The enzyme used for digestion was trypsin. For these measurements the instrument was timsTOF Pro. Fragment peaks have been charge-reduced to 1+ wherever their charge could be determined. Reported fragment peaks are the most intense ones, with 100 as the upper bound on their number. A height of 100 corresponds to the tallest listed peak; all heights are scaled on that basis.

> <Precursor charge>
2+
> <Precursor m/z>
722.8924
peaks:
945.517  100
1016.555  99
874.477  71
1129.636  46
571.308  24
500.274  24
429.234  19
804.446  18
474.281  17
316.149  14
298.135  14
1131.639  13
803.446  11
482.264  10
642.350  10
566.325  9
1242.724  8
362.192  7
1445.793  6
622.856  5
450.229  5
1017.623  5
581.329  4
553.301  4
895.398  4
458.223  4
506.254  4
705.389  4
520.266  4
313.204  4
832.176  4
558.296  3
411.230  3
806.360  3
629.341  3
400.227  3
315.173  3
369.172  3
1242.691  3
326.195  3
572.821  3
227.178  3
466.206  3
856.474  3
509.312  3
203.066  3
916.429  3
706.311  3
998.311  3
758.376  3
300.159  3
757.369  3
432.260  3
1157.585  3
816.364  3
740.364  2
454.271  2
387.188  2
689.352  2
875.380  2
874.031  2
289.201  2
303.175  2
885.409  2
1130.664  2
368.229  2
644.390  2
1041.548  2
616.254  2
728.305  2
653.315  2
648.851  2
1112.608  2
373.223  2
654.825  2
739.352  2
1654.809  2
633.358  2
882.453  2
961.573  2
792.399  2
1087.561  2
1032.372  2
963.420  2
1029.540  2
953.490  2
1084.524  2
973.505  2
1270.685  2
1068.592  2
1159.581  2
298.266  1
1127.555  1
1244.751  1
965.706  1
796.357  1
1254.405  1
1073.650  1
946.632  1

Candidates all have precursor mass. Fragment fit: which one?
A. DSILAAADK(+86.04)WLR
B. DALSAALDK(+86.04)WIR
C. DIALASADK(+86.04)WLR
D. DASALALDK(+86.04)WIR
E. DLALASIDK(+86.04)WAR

A - DSILAAADK(+86.04)WLR.

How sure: 0.90
Peak identities: y3 at 474.281, y5 at 803.446, y6 at 874.477, y7 at 945.517, y8 at 1016.555, y9 at 1129.636, y10 at 1242.724, b2 at 203.066, b3 at 316.149, b4 at 429.234, b5 at 500.274, b6 at 571.308, b7 at 642.350, b8 at 757.369, b10 at 1157.585, b11 at 1270.685, y6-H2O at 856.474, y9-NH3 at 1112.608, b3-H2O at 298.135, b4-H2O at 411.230, b5-H2O at 482.264, b6-H2O at 553.301, b8-H2O at 739.352, b9-H2O at 953.490